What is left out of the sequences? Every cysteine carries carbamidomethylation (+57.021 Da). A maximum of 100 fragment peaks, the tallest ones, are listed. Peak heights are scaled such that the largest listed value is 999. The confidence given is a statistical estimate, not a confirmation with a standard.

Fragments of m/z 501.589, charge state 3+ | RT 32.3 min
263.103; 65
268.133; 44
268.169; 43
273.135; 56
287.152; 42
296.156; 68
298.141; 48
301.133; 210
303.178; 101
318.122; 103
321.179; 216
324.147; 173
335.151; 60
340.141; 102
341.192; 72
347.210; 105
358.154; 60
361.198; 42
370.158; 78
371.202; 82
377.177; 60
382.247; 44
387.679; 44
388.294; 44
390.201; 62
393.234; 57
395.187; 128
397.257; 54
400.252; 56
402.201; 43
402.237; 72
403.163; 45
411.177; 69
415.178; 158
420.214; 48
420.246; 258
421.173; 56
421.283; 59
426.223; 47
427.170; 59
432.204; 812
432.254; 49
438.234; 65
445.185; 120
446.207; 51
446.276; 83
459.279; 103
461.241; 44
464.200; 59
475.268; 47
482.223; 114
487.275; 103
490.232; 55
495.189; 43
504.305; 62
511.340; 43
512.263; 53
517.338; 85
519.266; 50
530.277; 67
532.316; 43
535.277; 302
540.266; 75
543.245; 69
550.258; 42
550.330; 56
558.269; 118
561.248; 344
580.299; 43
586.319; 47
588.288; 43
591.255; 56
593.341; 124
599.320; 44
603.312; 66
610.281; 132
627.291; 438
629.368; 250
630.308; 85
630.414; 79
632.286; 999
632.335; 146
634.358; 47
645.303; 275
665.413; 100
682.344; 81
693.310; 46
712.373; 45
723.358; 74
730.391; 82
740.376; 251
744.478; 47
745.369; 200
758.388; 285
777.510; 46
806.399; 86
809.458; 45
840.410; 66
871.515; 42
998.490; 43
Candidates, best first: {"HYGSISLIAEPCR": "99%"}
Mods: only the fixed ones; Molecular formula: C65H103N19O20S; Monoisotopic mass: 1501.7347 Da; Share of listed intensity explained: 45%; Bond coverage: 10 of 12; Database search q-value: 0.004; Observed mass: 1501.745 Da; Termini: one end was not made by the enzyme; Residues whose order the peaks leave open: H1-Y2, C12-R13
Ions assigned:
273.14	a2
298.14	int(AEP)
301.13	b2
318.12	y2-17
335.15	y2
340.14	b3-18
358.15	b3
415.18	y3-17
427.17	b4-18
432.20	y3
445.19	b4
530.28	a5
558.27	b5
561.25	y4
627.29	b6-18
632.29	y5
645.30	b6
730.39	a7
740.38	b7-18
745.37	y6
758.39	b7

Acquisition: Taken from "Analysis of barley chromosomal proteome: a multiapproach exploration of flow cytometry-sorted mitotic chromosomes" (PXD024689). Sample from Hordeum vulgare. Sample details: strain: Morex. Proteins were cut into peptides with trypsin. These spectra were measured on maXis.